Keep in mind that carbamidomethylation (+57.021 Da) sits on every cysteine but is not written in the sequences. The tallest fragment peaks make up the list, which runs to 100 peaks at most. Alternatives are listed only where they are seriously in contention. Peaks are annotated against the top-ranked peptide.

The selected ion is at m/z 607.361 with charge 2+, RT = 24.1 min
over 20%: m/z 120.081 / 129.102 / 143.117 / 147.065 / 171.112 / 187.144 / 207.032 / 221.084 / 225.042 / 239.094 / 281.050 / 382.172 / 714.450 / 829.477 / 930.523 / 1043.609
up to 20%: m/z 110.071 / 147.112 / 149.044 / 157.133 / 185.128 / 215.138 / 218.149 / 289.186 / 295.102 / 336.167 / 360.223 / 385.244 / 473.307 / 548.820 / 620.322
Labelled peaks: 147.112 -> y1; 218.149 -> y2; 289.186 -> y3; 360.223 -> y4; 473.307 -> y5; 714.450 -> y8; 829.477 -> y9; 930.523 -> y10; 1043.609 -> y11; 171.112 -> b2; 385.244 -> b4; 129.102 -> y1-H2O; 548.820 -> y12-H2O^2+; 143.117 -> a2; 157.133 -> internal AI-CO; 185.128 -> internal AI; 187.144 -> internal IT-CO; 215.138 -> internal IT
Proposed peptides:
1) VAITDGAIIAAAK: firm
Modified residues: none
Theoretical neutral mass: 1212.7078 Da
Intensity explained: 64%
Backbone bonds with an ion: 9 of 12
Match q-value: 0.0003
Neutral mass: 1212.707 Da
Residues the ladder does not order: V1-A2, G6-I8

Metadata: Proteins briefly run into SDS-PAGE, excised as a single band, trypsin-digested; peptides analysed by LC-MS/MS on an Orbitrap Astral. Sample conditions: material: biological traces on historical clothing; extract: SDS-PAGE single band, trypsin digest. Protease used: trypsin. The measurements were made on Orbitrap Astral.